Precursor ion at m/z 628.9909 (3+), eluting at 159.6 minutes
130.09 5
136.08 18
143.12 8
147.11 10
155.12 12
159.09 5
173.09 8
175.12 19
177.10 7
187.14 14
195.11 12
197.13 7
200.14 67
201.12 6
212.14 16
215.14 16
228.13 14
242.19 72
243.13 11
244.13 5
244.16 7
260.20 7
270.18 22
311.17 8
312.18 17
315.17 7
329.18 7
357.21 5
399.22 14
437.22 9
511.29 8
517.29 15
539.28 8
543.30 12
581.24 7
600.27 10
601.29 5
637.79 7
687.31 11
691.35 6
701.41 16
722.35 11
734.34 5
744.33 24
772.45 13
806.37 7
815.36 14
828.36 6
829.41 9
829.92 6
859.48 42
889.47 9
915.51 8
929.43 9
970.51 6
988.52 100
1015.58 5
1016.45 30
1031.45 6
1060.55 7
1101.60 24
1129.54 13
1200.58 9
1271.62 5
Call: [Carbamidomethyl]-GITITAAAISTSWQDHR
Chance of being right: 0.70
Competing matches: none
Precursor neutral mass: 1883.951 Da
Peak assignments:
175.12: y1
312.18: y2
929.43: y7
1016.45: y8
1129.54: y9
1200.58: y10
1271.62: y11
722.35: y13(2+)
829.41: y15(2+)
228.13: b2
329.18: b3
543.30: b5
311.17: b3-H2O
200.14: a2
244.13: int(TAA)
315.17: int(TAAA)
357.21: int(ITAA)
159.09: Imm-W

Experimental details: Experimental condition: organism: Synechococcus; treatment: cyanophage infection. The digesting enzyme was trypsin. Acquired on Q Exactive with HCD.